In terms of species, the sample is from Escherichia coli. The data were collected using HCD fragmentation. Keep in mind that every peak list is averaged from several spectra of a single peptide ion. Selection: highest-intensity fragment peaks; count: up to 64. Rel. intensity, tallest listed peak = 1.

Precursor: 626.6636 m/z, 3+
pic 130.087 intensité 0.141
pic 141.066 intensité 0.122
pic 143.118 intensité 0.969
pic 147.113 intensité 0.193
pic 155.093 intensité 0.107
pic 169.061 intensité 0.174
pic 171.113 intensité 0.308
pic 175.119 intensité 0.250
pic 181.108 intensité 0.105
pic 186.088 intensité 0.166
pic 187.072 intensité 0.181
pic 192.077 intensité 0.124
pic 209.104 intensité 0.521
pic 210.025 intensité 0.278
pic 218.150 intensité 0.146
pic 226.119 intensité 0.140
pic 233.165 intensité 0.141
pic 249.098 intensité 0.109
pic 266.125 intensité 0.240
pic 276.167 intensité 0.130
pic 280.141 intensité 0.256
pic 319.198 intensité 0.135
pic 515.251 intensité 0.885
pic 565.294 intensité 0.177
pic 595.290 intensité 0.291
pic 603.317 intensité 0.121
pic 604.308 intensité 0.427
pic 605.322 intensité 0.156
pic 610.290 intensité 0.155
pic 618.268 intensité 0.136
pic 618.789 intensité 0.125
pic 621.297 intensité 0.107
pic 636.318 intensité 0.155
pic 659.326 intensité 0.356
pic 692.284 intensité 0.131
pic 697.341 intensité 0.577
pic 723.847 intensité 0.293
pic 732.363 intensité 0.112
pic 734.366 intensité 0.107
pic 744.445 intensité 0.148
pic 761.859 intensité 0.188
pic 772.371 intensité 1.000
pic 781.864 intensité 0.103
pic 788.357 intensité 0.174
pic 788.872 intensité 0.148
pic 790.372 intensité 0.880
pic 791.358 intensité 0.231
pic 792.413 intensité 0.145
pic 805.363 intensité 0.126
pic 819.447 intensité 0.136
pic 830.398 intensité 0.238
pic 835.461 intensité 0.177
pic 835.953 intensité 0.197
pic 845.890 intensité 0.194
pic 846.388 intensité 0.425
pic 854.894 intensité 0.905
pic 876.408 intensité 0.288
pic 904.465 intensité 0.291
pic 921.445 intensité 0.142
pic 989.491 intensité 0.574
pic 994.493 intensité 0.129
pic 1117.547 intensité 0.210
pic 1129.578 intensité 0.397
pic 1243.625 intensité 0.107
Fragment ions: y1 (175.119) | y7 (744.445) | y8 (904.465) | y10 (1129.578) | y10(2+) (565.294) | y11 (1243.625) | b2 (209.104) | b3 (280.141) | a2 (181.108)
Peptide: AHALNKNPQC[Carbamidomethyl]GQASLIR - 0.90
Chemical formula: C78H132N28O24S | Explained intensity: 13% | Source protein: Uncharacterized protein YphG (yphG, P76585) | Stretches of unproven order: A1-H2, L4-K6, P8-Q9, G11-I16